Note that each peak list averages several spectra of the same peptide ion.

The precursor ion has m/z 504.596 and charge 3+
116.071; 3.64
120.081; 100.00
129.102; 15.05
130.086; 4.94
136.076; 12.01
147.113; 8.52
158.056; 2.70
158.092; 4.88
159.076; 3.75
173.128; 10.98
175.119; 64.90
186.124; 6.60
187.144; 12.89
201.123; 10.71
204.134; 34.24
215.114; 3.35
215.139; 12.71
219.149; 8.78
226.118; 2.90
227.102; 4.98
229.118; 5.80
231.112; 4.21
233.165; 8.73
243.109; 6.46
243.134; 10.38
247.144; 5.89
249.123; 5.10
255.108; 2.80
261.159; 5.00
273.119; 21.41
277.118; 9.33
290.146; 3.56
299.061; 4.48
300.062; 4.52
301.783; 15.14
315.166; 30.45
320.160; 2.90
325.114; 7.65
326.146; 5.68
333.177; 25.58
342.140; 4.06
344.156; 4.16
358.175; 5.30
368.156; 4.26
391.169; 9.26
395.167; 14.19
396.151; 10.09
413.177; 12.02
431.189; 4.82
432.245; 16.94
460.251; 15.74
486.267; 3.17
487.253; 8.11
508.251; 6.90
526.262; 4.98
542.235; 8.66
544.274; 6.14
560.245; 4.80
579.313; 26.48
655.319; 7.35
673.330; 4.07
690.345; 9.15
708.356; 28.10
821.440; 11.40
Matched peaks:
- 147.113: y1 +K
- 204.134: y2 +G
- 333.177: y3 +E
- 432.245: y4 +V
- 579.313: y5 +F
- 708.356: y6 +E
- 821.440: y7 +L
- 201.123: b2 +IS
- 544.274: b7
- 129.102: y1-18
- 130.086: y1-17
- 186.124: y2-18
- 315.166: y3-18
- 690.345: y6-18
- 526.262: b7-18
- 673.330: b8-18
- 173.128: a2
- 159.076: int(TG)
- 215.139: int(LE-28)
- 219.149: int(FV-28)
- 229.118: int(VE)
- 233.165: int(FL-28)
- 243.109: int(GGGA)
- 243.134: int(LE)
- 247.144: int(FV)
- 249.123: int(EF-28)
- 261.159: int(FL)
- 273.119: int(TGGG)
- 277.118: int(EF)
- 120.081: Imm-F
Call: ISTGGGAFLEFVEGK 0.99
Modifications: none
Calculated monoisotopic mass: 1510.7668 Da
Backbone bonds with an ion: 9 of 14
Source protein: Phosphoglycerate kinase (pgk, P0A799)
Residues: 359-373
Species: Escherichia coli
Stretches of unproven order: I1-S2, T3-A7

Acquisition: The sample was obtained from Escherichia coli. Fragmentation used: HCD.